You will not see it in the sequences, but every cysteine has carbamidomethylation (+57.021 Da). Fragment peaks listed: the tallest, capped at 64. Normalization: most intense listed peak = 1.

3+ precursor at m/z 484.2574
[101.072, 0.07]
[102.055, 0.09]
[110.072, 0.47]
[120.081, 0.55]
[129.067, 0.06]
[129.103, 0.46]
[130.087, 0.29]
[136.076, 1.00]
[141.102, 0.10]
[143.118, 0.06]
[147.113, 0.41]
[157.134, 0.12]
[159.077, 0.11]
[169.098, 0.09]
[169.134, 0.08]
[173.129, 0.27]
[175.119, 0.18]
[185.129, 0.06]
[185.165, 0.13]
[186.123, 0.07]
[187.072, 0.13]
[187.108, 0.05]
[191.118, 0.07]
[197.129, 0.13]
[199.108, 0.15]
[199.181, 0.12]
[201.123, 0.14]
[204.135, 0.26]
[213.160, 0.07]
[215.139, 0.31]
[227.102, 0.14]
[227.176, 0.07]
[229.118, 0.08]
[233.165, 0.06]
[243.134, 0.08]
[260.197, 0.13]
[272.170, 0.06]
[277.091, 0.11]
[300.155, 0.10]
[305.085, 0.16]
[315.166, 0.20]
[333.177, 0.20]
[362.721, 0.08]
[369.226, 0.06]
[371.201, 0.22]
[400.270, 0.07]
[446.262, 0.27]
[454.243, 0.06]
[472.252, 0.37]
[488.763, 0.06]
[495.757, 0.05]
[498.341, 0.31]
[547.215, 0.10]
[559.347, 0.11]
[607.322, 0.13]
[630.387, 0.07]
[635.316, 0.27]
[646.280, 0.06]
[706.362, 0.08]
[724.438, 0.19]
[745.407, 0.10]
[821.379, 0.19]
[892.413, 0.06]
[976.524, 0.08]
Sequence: RVDTYAN(+0.98)ALLEGK, very strong, 99%
Molecular formula: C63H103N17O22; Precursor error: +2.8 ppm; Explained intensity: 57%; Backbone bonds with an ion: 10 of 12; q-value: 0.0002; Protein match: KASH (Klarsicht/ANC-1/Syne Homology) Domain Protein (kdp-1, Q95PZ1); Residues: 82-94; Measured neutral mass: 1449.750 Da
Fragment assignments:
[101.072, 0.07] <unknown>
[102.055, 0.09] <immonium E>
[110.072, 0.47] <unknown>
[120.081, 0.55] <unknown>
[129.067, 0.06] <unknown>
[129.103, 0.46] <y1-H2O+>
[130.087, 0.29] <y1-NH3+>
[136.076, 1.00] <immonium Y>
[141.102, 0.10] <unknown>
[143.118, 0.06] <unknown>
[147.113, 0.41] <y1+>
[157.134, 0.12] <int. AL-CO>
[159.077, 0.11] <int. AN(+0.98)-CO>
[169.098, 0.09] <unknown>
[169.134, 0.08] <unknown>
[173.129, 0.27] <unknown>
[175.119, 0.18] <unknown>
[185.129, 0.06] <int. AL>
[185.165, 0.13] <unknown>
[186.123, 0.07] <y2-H2O+>
[187.072, 0.13] <int. AN(+0.98)>
[187.108, 0.05] <y2-NH3+>
[191.118, 0.07] <unknown>
[197.129, 0.13] <unknown>
[199.108, 0.15] <unknown>
[199.181, 0.12] <int. LL-CO>
[201.123, 0.14] <unknown>
[204.135, 0.26] <y2+>
[213.160, 0.07] <unknown>
[215.139, 0.31] <int. LE-CO>
[227.102, 0.14] <unknown>
[227.176, 0.07] <int. LL>
[229.118, 0.08] <unknown>
[233.165, 0.06] <unknown>
[243.134, 0.08] <int. LE>
[260.197, 0.13] <unknown>
[272.170, 0.06] <unknown>
[277.091, 0.11] <unknown>
[300.155, 0.10] <int. N(+0.98)AL>
[305.085, 0.16] <unknown>
[315.166, 0.20] <y3-H2O+>
[333.177, 0.20] <y3+>
[362.721, 0.08] <unknown>
[369.226, 0.06] <unknown>
[371.201, 0.22] <b3+>
[400.270, 0.07] <unknown>
[446.262, 0.27] <y4+>
[454.243, 0.06] <b4-H2O+>
[472.252, 0.37] <b4+>
[488.763, 0.06] <unknown>
[495.757, 0.05] <unknown>
[498.341, 0.31] <unknown>
[547.215, 0.10] <unknown>
[559.347, 0.11] <y5+>
[607.322, 0.13] <a5+>
[630.387, 0.07] <y6+>
[635.316, 0.27] <b5+>
[646.280, 0.06] <unknown>
[706.362, 0.08] <unknown>
[724.438, 0.19] <unknown>
[745.407, 0.10] <y7+>
[821.379, 0.19] <b7+>
[892.413, 0.06] <b8+>
[976.524, 0.08] <unknown>

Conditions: Organisms in this study: Caenorhabditis elegans and Homo sapiens. Enzymatic digestion was performed using trypsin. How were the spectra acquired? On Q Exactive HF, using HCD.